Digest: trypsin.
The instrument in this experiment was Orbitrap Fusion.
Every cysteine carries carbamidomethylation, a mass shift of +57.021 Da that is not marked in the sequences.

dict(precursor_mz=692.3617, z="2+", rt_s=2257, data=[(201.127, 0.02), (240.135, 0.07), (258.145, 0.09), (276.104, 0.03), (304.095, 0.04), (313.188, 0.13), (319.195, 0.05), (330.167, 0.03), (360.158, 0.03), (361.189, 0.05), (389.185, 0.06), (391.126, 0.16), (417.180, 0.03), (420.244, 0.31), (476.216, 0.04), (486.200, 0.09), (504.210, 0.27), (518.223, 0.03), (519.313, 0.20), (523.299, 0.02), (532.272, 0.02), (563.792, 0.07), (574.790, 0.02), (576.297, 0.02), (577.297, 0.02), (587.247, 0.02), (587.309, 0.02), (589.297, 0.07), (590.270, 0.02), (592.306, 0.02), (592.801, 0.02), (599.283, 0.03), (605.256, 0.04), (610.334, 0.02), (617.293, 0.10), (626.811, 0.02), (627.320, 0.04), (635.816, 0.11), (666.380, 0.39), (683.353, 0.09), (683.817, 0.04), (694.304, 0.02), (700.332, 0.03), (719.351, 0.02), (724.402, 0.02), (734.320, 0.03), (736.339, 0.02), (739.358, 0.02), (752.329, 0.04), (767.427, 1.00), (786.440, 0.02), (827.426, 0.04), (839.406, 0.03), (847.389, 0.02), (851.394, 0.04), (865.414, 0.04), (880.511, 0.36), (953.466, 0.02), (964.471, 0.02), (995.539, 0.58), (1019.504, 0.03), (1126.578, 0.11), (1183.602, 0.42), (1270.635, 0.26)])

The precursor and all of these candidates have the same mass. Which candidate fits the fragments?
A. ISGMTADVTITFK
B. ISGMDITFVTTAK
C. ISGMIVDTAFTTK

B, peptide ISGMDITFVTTAK.

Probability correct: 99%
Fragment annotation: 240.135 [b3-18]; 258.145 [b3]; 304.095 [internal GMD]; 319.195 [y3]; 330.167 [internal DIT]; 360.158 [internal MDI]; 361.189 [a4]; 389.185 [b4]; 391.126 [internal SGMD]; 417.180 [internal GMDI]; 420.244 [y4]; 476.216 [a5]; 486.200 [b5-18]; 504.210 [b5]; 519.313 [y5]; 563.792 [y10^2]; 589.297 [a6]; 592.306 [y11^2]; 599.283 [b6-18]; 617.293 [b6]; 626.811 [y12-18^2]; 635.816 [y12^2]; 666.380 [y6]; 683.353 [precursor-18^2]; 700.332 [b7-18]; 767.427 [y7]; 847.389 [b8-18]; 865.414 [b8]; 880.511 [y8]; 964.471 [b9]; 995.539 [y9]; 1126.578 [y10]; 1183.602 [y11]; 1270.635 [y12]